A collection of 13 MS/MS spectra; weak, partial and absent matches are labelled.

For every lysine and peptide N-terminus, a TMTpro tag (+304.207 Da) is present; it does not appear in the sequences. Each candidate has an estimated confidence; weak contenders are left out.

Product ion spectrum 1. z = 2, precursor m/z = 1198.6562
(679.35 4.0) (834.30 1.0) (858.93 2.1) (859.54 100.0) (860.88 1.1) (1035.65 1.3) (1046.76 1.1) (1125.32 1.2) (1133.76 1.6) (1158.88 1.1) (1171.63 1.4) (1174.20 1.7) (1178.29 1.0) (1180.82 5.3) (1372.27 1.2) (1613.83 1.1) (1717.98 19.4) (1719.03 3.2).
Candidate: no peptide assigned

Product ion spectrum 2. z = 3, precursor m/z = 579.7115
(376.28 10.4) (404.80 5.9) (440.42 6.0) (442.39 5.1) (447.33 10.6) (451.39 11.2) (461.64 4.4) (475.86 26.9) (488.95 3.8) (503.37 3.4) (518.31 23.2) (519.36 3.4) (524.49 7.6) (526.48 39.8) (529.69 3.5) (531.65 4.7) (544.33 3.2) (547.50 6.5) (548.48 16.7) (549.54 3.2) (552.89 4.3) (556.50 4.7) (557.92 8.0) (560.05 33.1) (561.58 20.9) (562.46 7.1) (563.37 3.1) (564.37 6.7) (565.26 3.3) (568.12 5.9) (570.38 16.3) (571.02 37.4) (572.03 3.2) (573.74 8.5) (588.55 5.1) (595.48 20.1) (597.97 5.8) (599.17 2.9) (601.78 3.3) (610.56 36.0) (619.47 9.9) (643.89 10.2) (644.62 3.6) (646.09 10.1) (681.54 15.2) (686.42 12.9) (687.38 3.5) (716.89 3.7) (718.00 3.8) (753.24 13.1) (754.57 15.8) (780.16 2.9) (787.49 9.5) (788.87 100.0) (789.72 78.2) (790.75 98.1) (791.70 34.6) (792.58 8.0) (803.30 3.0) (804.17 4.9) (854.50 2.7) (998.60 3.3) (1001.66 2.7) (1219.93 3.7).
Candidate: AAAPAPAKK (confidence 95%)
Matched peaks: 376.28 = b1 | 442.39 = y2++ | 447.33 = b2 | 451.39 = y1 | 518.31 = b3 | 519.36 = b3 iso1 | 526.48 = y4++ | 573.74 = prec-H2O+++ | 610.56 = y6++ | 643.89 = b8++ | 646.09 = y7++ | 681.54 = y8++ | 686.42 = b5 | 687.38 = b5 iso1 | 854.50 = b7 | 1219.93 = y6

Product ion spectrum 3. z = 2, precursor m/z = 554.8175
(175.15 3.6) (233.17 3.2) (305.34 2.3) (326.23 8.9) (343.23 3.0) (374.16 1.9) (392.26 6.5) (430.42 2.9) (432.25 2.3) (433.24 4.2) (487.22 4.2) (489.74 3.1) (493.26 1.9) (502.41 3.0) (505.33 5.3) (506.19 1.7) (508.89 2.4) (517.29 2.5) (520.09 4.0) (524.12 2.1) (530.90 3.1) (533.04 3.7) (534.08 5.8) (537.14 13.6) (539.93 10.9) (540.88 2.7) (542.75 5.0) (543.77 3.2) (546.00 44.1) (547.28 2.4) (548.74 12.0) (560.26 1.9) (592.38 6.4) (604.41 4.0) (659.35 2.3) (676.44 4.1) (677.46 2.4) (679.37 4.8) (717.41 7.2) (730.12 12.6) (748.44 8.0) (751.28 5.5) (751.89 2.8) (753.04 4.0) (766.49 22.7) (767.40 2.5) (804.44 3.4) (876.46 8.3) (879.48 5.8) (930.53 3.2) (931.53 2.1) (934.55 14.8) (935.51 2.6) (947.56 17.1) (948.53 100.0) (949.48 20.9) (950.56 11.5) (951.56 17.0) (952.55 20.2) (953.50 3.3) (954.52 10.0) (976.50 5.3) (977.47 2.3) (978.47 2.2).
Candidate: SLSSSPAR (confidence 90%)
Matched peaks: 175.15 = y1 | 326.23 = y3-NH3 | 343.23 = y3 | 392.26 = b1 | 505.33 = b2 | 506.19 = b2 iso1 | 517.29 = y5 | 546.00 = prec-H2O++ | 592.38 = b3 | 604.41 = y6 | 679.37 = b4 | 717.41 = y7 | 748.44 = b5-H2O | 766.49 = b5 | 767.40 = b5 iso1 | 934.55 = b7 | 935.51 = b7 iso1

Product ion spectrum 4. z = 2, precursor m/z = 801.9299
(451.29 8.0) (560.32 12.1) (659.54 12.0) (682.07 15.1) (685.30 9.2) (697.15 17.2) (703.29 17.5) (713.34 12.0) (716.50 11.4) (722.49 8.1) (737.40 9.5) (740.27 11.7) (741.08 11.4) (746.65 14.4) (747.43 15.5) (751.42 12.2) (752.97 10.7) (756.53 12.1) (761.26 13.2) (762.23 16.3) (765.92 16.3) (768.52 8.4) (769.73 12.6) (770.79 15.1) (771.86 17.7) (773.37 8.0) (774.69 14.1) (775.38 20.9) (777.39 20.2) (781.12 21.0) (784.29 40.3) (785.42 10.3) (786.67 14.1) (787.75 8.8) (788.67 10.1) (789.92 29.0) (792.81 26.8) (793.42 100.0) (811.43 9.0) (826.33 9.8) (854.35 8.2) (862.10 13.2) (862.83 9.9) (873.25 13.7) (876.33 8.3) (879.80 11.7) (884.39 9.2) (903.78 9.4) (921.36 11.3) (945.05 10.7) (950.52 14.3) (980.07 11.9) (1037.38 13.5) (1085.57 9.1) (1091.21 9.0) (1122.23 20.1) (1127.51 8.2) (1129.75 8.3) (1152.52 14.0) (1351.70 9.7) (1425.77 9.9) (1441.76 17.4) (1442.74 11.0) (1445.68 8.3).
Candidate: FTEEPEDK (confidence 35%)
Matched peaks: 451.29 = y1 | 775.38 = y4-NH3 | 792.81 = prec-H2O++ | 811.43 = b4 | 921.36 = y5 | 1037.38 = b6 | 1152.52 = b7

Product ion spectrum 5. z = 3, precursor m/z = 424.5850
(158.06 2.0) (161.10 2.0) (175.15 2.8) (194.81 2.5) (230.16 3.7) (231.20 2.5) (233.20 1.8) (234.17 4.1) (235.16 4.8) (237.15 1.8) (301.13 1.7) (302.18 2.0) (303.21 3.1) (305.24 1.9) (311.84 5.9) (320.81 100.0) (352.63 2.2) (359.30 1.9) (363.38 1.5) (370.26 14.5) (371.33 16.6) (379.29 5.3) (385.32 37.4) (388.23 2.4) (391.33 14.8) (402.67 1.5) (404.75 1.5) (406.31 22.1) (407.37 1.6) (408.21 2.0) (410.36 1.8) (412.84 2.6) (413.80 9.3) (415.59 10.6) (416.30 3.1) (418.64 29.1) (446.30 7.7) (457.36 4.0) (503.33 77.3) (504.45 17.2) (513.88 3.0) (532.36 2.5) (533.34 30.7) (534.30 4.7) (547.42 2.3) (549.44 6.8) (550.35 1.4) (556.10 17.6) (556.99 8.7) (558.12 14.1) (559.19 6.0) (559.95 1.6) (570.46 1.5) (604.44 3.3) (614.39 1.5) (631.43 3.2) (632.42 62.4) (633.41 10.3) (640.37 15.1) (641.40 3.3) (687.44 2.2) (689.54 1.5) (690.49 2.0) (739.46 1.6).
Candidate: unknown

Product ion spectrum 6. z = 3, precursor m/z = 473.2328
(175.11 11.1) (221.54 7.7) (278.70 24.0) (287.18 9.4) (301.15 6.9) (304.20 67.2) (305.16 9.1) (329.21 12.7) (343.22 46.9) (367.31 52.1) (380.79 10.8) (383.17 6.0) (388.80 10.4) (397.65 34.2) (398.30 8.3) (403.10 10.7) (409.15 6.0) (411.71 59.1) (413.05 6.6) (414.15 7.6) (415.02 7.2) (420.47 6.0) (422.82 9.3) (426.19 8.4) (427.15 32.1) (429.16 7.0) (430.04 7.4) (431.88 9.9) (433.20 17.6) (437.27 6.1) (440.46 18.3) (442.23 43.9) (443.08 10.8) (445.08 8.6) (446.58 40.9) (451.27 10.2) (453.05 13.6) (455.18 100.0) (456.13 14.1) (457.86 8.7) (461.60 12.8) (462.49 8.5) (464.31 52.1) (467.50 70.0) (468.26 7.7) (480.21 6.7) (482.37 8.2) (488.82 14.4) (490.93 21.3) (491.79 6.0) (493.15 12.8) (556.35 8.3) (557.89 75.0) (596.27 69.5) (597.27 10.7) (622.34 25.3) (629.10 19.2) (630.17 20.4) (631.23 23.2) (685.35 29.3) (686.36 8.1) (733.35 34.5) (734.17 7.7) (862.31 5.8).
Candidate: HNEHYEER (confidence 95%)
Matched peaks: 175.11 = y1 | 278.70 = b2++ | 287.18 = y2-NH3 | 304.20 = y2 | 343.22 = b3++ | 367.31 = y5++ | 411.71 = b4++ | 422.82 = y6-H2O++ | 431.88 = y6++ | 433.20 = y3 | 442.23 = b1 | 443.08 = b1 iso1 | 467.50 = prec-H2O+++ | 488.82 = y7++ | 493.15 = b5++ | 556.35 = b2 | 557.89 = b6++ | 596.27 = y4 | 597.27 = y4 iso1 | 622.34 = b7++ | 685.35 = b3 | 686.36 = b3 iso1 | 733.35 = y5 | 734.17 = y5 iso1 | 862.31 = y6

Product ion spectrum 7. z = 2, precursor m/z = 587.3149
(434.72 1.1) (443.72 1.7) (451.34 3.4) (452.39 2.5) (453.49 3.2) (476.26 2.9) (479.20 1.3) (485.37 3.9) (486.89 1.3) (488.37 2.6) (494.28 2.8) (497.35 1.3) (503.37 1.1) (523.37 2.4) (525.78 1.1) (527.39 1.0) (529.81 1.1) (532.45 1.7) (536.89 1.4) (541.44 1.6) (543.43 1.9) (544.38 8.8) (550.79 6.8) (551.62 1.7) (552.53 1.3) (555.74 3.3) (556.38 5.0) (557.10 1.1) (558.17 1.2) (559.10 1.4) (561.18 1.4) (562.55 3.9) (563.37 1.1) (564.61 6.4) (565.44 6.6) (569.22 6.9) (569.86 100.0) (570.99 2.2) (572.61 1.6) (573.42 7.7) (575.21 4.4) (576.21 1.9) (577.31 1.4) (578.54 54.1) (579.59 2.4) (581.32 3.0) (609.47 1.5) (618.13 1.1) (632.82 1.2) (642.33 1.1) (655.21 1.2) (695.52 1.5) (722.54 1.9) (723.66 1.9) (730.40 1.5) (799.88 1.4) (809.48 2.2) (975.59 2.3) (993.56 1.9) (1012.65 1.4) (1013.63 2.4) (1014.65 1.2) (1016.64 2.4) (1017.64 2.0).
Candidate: unidentified

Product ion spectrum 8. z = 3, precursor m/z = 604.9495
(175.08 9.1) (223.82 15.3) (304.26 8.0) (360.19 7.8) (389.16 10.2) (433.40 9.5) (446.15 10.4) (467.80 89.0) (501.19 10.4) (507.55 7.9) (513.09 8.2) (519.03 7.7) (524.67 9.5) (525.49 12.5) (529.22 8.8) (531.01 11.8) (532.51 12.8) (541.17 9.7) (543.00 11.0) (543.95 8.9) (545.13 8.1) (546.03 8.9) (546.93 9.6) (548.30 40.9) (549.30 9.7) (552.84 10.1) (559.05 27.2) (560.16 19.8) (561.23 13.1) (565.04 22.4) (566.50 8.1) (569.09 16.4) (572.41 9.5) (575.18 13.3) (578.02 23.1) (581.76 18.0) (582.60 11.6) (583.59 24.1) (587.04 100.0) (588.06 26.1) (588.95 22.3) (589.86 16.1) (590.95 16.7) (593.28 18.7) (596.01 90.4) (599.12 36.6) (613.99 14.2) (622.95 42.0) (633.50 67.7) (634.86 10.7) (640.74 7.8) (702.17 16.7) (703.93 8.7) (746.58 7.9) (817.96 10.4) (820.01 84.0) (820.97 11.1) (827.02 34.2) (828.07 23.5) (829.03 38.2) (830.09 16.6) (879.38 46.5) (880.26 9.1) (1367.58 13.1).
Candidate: QDSEDSQASDRDR (confidence 95%)
Matched peaks: 175.08 = y1 | 223.82 = y3++ | 360.19 = y6++ | 433.40 = b1 | 446.15 = y3 | 467.80 = y8++ | 525.49 = y9++ | 548.30 = b2 | 549.30 = b2 iso1 | 583.59 = b8++ | 599.12 = prec-H2O+++ | 633.50 = y11++ | 746.58 = b4-H2O | 820.01 = b12++ | 879.38 = b5 | 880.26 = b5 iso1 | 1367.58 = b10

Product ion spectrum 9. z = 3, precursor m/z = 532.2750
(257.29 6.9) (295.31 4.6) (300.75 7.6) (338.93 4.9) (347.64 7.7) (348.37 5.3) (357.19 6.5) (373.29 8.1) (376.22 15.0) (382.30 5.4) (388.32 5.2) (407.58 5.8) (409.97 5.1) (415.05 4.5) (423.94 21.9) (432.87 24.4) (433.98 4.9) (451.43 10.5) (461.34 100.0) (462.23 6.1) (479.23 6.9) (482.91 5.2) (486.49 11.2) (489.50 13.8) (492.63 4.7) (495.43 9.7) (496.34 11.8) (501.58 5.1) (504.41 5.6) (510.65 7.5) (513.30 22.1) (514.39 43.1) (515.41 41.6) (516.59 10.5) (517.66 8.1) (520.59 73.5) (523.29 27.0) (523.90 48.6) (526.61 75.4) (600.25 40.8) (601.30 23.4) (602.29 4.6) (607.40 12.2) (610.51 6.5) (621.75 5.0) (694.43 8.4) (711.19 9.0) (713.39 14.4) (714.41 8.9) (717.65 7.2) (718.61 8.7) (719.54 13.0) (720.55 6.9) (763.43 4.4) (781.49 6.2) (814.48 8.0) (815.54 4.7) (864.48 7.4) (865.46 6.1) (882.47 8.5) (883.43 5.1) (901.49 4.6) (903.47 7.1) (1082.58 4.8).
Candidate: not identified

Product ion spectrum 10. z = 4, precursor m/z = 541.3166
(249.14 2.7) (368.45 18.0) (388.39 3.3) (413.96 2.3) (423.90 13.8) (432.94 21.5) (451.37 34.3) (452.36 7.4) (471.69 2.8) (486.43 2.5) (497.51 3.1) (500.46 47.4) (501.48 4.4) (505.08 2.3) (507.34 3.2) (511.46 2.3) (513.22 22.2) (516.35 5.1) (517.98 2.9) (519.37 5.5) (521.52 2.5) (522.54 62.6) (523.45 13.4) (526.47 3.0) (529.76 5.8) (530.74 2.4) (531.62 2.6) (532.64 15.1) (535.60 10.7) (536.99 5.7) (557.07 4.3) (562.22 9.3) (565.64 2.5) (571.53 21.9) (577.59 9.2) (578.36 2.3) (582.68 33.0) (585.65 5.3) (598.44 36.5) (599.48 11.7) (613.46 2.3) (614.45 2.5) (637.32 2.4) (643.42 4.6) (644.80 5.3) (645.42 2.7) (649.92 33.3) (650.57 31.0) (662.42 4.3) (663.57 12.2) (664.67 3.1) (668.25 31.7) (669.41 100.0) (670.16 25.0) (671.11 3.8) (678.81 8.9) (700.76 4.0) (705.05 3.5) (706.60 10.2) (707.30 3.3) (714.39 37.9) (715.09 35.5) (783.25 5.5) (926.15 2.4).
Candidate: FKDLGEEHFK (confidence 95%)
Matched peaks: 368.45 = y3++ | 432.94 = y4++ | 451.37 = y1 | 497.51 = y5++ | 500.46 = b3++ | 522.54 = b8+++ | 582.68 = y7++ | 598.44 = y2 | 599.48 = y2 iso1 | 649.92 = b6++ | 714.39 = b7++

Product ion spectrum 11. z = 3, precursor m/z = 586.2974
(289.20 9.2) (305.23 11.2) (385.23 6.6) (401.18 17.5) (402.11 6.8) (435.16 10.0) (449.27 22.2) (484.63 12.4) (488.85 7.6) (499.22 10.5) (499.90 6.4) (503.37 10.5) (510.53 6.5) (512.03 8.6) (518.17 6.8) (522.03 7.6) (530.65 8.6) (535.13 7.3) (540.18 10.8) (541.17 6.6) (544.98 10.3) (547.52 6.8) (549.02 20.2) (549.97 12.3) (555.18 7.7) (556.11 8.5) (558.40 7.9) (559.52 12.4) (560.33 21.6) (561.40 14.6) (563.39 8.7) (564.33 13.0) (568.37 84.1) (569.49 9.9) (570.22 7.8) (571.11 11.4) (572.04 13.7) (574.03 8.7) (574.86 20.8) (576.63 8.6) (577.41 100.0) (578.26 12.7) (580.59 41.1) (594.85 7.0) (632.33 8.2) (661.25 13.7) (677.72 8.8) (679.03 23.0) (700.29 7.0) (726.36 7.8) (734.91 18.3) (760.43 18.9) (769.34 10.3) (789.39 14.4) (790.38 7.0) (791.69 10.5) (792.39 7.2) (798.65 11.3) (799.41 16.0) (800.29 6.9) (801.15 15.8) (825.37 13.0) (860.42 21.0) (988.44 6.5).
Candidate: QQQAHAQMEPER (confidence 95%)
Matched peaks: 401.18 = y3 | 449.27 = b5++ | 499.22 = y8++ | 549.02 = b7++ | 580.59 = prec-H2O+++ | 661.25 = y5 | 679.03 = b9++ | 760.43 = b4 | 789.39 = y6 | 790.38 = y6 iso1 | 860.42 = y7

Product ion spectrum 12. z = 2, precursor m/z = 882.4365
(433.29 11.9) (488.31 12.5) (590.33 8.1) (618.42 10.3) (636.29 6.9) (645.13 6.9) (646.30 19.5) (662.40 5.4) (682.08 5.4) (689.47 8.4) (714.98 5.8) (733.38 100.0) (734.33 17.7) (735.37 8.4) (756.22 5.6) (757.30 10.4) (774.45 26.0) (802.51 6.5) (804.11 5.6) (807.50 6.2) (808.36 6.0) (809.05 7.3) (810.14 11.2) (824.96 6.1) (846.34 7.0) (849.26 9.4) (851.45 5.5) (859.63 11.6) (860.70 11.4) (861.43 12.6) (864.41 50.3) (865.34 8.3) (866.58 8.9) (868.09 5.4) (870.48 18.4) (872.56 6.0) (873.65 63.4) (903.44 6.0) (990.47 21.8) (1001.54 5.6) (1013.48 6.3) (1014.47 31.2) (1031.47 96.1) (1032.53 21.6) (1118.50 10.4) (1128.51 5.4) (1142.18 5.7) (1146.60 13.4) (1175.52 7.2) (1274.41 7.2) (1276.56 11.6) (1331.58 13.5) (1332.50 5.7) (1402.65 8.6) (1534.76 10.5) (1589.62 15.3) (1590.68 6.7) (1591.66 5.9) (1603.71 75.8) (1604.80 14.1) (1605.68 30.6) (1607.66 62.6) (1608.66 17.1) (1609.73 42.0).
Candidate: GAGQDQEQGTGGQAR (confidence 99%)
Matched peaks: 433.29 = b2 | 488.31 = y5 | 590.33 = a4 | 618.42 = b4 | 646.30 = y7 | 733.38 = b5 | 734.33 = b5 iso1 | 757.30 = y8-NH3 | 774.45 = y8 | 861.43 = b6 | 873.65 = prec-H2O++ | 903.44 = y9 | 990.47 = b7 | 1013.48 = y10-H2O | 1014.47 = y10-NH3 | 1031.47 = y10 | 1032.53 = y10 iso1 | 1118.50 = b8 | 1128.51 = y11-H2O | 1146.60 = y11 | 1175.52 = b9 | 1276.56 = b10 | 1331.58 = y13 | 1332.50 = y13 iso1 | 1402.65 = y14 | 1589.62 = b14 | 1590.68 = b14 iso1

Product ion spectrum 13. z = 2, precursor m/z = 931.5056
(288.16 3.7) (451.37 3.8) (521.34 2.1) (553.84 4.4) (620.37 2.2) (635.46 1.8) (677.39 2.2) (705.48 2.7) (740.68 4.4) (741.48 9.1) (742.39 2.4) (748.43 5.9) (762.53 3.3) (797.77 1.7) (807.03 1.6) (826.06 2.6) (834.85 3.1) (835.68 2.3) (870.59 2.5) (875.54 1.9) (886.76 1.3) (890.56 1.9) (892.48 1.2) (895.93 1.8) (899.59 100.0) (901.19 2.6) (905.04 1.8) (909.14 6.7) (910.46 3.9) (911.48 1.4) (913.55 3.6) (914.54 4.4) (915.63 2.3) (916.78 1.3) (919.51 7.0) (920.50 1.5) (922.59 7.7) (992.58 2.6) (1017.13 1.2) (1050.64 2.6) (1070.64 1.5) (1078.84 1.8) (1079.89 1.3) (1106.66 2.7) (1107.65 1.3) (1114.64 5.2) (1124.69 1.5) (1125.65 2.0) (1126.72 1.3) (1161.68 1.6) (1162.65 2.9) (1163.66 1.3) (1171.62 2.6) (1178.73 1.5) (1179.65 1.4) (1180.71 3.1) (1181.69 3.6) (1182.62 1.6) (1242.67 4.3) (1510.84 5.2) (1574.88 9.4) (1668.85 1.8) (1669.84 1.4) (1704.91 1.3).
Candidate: SEVGAPM(+15.99)PGTVIDIR (confidence 90%)
Matched peaks: 288.16 = y2 | 521.34 = b2 | 620.37 = b3 | 677.39 = b4 | 748.43 = b5 | 870.59 = y8 | 922.59 = prec-H2O++ | 992.58 = b7 | 1114.64 = y10 | 1242.67 = y12 | 1574.88 = b13

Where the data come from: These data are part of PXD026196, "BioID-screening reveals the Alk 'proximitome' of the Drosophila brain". The sample was prepared from Drosophila melanogaster. The study maps proteins in proximity to the receptor tyrosine kinase Alk in the Drosophila larval brain by in vivo proximity labelling with BirA*, TurboID and miniTurbo fused to endogenous Alk via CRISPR/Cas9 knock-in. Biotinylated proteins were enriched on streptavidin and quantified by multiplexed TMTpro LC-MS/MS against control brains. Recorded for this sample: material: larval brain; extract: streptavidin pull-down of biotinylated proteins. Proteolytic enzyme: trypsin. Precursors were fragmented using CID; instrument: Orbitrap Fusion Lumos. Low-resolution MS/MS; allow 0.5 m/z on fragment masses.